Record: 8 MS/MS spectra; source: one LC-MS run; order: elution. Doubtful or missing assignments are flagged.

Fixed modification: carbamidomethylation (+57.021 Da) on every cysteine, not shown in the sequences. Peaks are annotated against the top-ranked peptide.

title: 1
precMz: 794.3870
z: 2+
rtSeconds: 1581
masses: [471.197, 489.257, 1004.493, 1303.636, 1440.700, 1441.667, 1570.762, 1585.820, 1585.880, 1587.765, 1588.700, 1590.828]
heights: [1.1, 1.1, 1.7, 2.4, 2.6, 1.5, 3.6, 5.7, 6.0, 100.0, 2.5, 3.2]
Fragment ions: 1004.49 y8, 1303.64 y11, 1440.70 y12, 471.20 b4, 1441.67 b12, 1587.77 precursor
Sequence: FHADIKDQ[Deamidated]EDQIK - 0.45 / FHADIKDQEDQ[Deamidated]IK - 0.40
Protein's organism: Chryseobacterium nematophagum

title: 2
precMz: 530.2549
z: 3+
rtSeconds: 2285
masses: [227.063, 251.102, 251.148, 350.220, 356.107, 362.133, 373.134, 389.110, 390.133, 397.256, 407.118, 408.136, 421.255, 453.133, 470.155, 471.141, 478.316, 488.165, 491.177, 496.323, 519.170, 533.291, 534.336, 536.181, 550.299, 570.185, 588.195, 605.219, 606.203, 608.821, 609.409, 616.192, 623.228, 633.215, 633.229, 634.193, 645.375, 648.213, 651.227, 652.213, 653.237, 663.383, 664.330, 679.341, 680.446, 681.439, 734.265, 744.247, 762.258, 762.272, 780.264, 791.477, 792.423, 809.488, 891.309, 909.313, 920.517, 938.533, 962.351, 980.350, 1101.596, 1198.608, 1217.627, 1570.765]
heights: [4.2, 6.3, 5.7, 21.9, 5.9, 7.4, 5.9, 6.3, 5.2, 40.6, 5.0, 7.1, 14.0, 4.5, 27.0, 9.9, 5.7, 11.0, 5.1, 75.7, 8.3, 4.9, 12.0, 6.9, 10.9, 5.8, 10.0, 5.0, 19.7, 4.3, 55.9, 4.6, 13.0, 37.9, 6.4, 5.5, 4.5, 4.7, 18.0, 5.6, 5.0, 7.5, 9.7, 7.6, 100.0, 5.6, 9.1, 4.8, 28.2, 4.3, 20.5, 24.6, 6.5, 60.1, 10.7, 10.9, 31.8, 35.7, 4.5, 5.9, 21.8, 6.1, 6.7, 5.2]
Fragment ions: 496.32 y4, 809.49 y7, 938.53 y8, 1101.60 y9, 608.82 y10++, 373.13 b3, 488.17 b4, 651.23 b5, 780.26 b6, 478.32 y4-H2O, 920.52 y8-H2O, 1198.61 y10-H2O, 664.33 y11-H2O++, 227.06 b2-NH3, 356.11 b3-NH3, 470.16 b4-H2O, 471.14 b4-NH3, 633.22 b5-H2O, 634.19 b5-NH3, 762.26 b6-H2O, 623.23 a5, 350.22 VIH internal
Sequence: ENEDYEN[Deamidated]VVIHVK - 0.45 / ENEDYN[Deamidated]EVVIHVK - 0.20

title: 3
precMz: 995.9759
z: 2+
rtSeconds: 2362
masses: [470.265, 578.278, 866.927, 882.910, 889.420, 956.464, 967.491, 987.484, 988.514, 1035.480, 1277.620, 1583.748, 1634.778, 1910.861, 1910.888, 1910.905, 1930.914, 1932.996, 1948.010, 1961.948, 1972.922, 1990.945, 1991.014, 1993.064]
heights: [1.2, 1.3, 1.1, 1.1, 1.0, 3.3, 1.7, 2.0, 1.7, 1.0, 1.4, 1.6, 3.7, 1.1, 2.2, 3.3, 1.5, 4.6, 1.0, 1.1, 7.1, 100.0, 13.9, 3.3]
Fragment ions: 578.28 y5, 1035.48 y8, 1277.62 y10, 1634.78 y13, 470.27 b4, 956.46 b8, 1583.75 b13-H2O, 1990.95 precursor
Sequence: NLEIEN[Deamidated]NKFYFTSENK - 0.85
Mods: deamidation on N6 | Calculated monoisotopic mass: 1989.9320 Da | Cleavages seen: 5 of 15

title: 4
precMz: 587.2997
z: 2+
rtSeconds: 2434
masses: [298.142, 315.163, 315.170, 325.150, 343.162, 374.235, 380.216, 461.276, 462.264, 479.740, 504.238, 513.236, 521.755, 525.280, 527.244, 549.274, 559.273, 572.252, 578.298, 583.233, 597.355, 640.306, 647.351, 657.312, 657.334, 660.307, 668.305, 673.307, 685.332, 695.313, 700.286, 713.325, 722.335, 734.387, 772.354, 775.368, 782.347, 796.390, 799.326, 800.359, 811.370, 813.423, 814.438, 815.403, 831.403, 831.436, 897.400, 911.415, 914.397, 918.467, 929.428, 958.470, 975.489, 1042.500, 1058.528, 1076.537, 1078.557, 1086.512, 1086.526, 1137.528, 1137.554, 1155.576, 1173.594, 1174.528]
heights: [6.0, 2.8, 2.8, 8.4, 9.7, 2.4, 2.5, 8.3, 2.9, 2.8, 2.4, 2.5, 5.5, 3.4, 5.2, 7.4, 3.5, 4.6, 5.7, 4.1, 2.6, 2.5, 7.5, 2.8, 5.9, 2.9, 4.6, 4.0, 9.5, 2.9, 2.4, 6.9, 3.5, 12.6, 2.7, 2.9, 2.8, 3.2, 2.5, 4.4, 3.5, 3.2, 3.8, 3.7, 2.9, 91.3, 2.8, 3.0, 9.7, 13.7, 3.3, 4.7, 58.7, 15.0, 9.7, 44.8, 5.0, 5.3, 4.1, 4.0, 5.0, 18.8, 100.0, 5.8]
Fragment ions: 374.24 y3, 461.28 y4, 647.35 y5, 734.39 y6, 831.44 y7, 918.47 y8, 975.49 y9, 1076.54 y10, 343.16 b4, 527.24 b6, 713.33 b7, 800.36 b8, 914.40 b9, 315.17 y5-H2O++, 813.42 y7-H2O, 958.47 y9-NH3, 479.74 y9-NH3++, 1058.53 y10-H2O, 325.15 b4-H2O, 695.31 b7-H2O, 782.35 b8-H2O, 685.33 a7, 578.30 precursor-H2O++, 1173.59 precursor
Sequence: PTGSPSWSNIK - 0.99
Mods: none | Calculated monoisotopic mass: 1172.5826 Da | Cleavages seen: 9 of 10

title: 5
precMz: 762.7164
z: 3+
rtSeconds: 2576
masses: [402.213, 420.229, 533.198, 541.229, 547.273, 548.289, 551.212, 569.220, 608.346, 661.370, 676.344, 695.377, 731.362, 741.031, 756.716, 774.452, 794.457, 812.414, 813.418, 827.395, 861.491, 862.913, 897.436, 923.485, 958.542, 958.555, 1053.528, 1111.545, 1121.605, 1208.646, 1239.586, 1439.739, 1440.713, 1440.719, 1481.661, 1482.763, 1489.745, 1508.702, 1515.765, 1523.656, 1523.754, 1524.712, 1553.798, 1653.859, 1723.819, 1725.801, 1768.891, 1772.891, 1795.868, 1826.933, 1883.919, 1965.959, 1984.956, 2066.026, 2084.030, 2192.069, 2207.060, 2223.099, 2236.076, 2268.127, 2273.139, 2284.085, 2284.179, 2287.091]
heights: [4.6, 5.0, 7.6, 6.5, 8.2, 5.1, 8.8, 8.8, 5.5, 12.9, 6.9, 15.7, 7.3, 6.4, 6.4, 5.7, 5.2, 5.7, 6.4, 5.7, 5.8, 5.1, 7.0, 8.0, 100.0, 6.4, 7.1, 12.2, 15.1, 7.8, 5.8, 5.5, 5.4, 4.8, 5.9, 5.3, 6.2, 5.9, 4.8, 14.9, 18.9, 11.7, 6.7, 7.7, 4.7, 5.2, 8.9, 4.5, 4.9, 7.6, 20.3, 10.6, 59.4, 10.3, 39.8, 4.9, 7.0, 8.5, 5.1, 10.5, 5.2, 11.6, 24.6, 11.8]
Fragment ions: 608.35 y5, 695.38 y6, 923.49 y8, 1111.55 y10, 1440.71 y13, 1553.80 y14, 1768.89 y16, 1883.92 y17, 1984.96 y18, 2084.03 y19, 547.27 y10-H2O++, 2066.03 y19-H2O, 756.72 precursor-H2O+++
Sequence: TTVTDNTLSLQ[Deamidated]GMEVSMTTKK - 0.75 / TTVTDN[Deamidated]TLSLQGMEVSMTTKK - 0.15

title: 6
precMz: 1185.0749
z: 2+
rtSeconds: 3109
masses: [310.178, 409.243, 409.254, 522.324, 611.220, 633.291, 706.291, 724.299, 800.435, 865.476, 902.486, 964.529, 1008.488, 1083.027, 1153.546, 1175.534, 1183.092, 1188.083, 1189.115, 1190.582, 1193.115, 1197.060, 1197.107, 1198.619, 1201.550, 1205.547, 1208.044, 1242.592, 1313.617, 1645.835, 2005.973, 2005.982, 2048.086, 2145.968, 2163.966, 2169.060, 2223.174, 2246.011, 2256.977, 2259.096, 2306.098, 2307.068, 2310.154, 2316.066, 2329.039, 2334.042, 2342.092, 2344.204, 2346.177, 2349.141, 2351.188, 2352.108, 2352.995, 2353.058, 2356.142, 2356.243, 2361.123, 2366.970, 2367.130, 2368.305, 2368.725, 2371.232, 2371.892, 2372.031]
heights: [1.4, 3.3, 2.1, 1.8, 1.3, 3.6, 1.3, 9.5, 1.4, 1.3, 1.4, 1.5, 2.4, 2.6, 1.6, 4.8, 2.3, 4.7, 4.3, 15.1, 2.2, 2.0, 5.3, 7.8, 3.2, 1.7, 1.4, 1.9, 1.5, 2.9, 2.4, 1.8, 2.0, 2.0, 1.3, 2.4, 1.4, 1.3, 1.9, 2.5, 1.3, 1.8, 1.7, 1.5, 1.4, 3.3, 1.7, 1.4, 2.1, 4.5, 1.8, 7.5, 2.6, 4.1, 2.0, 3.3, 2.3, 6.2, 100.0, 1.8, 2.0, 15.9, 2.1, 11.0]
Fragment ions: 310.18 y2, 409.24 y3, 522.32 y4, 865.48 y7, 964.53 y8, 1645.84 y15, 2005.98 y18, 2169.06 y19, 611.22 b5, 724.30 b6, 706.29 b6-H2O
Sequence: AQ[Deamidated]YSCLPNENGGIVDDLIVYK - 0.85
Mods: deamidation on Q2 | Calculated monoisotopic mass: 2368.1257 Da | Cleavages seen: 9 of 20 | Protein's organism: Chryseobacterium nematophagum

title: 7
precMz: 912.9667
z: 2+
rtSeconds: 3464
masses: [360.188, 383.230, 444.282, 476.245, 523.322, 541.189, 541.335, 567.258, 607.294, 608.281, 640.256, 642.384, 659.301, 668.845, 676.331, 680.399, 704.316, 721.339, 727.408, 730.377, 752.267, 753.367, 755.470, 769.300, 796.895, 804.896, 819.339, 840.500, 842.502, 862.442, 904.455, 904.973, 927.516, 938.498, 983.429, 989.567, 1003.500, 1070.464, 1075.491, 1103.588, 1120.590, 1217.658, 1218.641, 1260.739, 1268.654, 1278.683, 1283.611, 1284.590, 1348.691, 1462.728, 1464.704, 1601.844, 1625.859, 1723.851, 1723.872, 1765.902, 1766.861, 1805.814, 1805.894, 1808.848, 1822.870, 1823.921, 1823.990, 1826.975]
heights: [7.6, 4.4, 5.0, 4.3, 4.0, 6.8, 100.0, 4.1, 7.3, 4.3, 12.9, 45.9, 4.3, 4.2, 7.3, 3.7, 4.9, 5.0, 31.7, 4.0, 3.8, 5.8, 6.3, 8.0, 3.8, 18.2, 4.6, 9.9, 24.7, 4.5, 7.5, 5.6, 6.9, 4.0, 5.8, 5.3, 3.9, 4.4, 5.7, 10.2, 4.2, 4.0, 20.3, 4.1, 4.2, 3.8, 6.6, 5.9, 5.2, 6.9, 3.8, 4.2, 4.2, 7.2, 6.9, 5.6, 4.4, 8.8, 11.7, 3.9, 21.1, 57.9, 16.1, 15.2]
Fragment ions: 444.28 y4, 541.34 y5, 642.38 y6, 755.47 y7, 842.50 y8, 989.57 y9, 1218.64 y11, 1723.87 y15, 862.44 y15++, 476.25 b4, 607.29 b5, 721.34 b6, 983.43 b8, 1070.46 b9, 1284.59 b11, 523.32 y5-H2O, 796.90 y14-H2O++, 704.32 b6-NH3, 819.34 b7-NH3, 904.46 precursor-NH3++
Sequence: TLFNMNN[Deamidated]FSITPPLSK - 0.70 / TLFNMN[Deamidated]NFSITPPLSK - 0.20

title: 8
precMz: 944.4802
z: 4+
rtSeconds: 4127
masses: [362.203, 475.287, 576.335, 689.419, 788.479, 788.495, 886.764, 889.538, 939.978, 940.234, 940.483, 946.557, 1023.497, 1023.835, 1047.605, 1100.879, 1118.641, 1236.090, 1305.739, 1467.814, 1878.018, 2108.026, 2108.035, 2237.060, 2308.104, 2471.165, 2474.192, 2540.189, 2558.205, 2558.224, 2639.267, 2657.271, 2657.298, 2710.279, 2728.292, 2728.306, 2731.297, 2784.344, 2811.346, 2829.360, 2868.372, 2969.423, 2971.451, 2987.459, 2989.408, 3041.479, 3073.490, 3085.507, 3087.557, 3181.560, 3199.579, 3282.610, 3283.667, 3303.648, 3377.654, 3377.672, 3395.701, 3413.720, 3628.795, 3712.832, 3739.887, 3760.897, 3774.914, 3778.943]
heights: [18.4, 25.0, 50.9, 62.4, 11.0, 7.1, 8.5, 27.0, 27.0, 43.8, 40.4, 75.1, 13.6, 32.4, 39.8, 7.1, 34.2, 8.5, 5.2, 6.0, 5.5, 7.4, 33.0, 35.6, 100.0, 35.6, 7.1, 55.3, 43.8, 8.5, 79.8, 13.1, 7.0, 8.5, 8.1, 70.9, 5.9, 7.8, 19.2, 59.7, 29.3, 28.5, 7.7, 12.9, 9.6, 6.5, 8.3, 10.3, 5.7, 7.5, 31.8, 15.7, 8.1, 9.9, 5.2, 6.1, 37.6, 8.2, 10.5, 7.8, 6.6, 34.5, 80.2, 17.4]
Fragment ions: 362.20 y3, 475.29 y4, 576.34 y5, 689.42 y6, 788.50 y7, 889.54 y8, 946.56 y9, 1047.61 y10, 1118.64 y11, 1467.81 y14, 3303.65 y31, 2108.03 b19, 2237.06 b20, 2308.10 b21, 2471.17 b22, 1236.09 b22++, 2558.21 b23, 2657.27 b24, 2728.31 b25, 2829.36 b26, 3199.58 b30, 1100.88 b31+++, 3413.72 b32, 3628.80 b34, 2540.19 b23-H2O, 2639.27 b24-H2O, 2710.28 b25-H2O, 2811.35 b26-H2O, 2868.37 b27-H2O, 2969.42 b28-H2O, 3181.56 b30-H2O, 3282.61 b31-H2O, 3395.70 b32-H2O, 939.98 precursor-H2O++++, 3774.91 precursor, 940.23 precursor-H2O++++ iso1, 940.48 precursor-H2O++++ iso2
Sequence: KVDENGNPIRNEN[Deamidated]GDVILEEAYSVATGTVLTINTK - 0.40 / KVDEN[Deamidated]GNPIRNENGDVILEEAYSVATGTVLTINTK - 0.35 / KVDENGNPIRN[Deamidated]ENGDVILEEAYSVATGTVLTINTK - 0.05 / KVDENGN[Deamidated]PIRNENGDVILEEAYSVATGTVLTINTK - 0.05
Protein's organism: Chryseobacterium nematophagum

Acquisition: The sample was sourced from Chryseobacterium nematophagum. The study asks how Rhs toxin complexes (RtnA, RtnB, RtnC) of Chryseobacterium nematophagum are secreted and whether secretion depends on the type IX secretion system. Culture supernatant proteins (secretomes) from wild type and a T9SS mutant were compared by label-free proteomics, three replicates each. Experimental condition: material: culture supernatant (secreted proteins); time: overnight culture; extract: TCA precipitation. Proteins were digested with trypsin. Instrument of acquisition: timsTOF HT.